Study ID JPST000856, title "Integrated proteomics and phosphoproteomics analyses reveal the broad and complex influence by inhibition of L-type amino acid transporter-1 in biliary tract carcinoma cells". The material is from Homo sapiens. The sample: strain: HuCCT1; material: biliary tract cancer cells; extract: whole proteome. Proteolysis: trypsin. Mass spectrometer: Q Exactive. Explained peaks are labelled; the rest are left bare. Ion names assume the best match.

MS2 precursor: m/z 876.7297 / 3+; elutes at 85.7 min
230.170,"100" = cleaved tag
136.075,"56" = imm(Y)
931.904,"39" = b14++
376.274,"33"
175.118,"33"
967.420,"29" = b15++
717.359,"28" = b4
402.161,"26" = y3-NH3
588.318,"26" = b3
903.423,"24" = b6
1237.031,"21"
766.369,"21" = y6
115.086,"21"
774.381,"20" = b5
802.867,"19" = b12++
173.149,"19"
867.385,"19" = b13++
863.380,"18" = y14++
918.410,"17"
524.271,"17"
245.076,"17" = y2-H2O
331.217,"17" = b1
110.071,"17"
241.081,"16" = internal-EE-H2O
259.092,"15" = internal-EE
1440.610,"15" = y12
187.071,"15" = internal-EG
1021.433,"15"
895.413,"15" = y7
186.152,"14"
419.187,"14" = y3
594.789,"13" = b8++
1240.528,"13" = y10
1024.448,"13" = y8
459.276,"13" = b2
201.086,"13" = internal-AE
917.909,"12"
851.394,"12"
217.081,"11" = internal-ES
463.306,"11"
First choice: [TMT6plex]-TQEEGEERAESEQ[Deamidated]EAYLRED (99%)
Modifications: a TMT 6/10/11-plex tag on the N-terminus and deamidation on Q13
Precursor mass error: -0.0 ppm
Matched intensity: 72%
Bonds covered: 13 of 19
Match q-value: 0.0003
Protein match: Diablo IAP-binding mitochondrial protein (DIABLO, Q9NR28)
Precursor neutral mass: 2627.167 Da
Residues whose order the peaks leave open: E7-R8, A9-E10, S11-E12, Y16-L17, R18-D20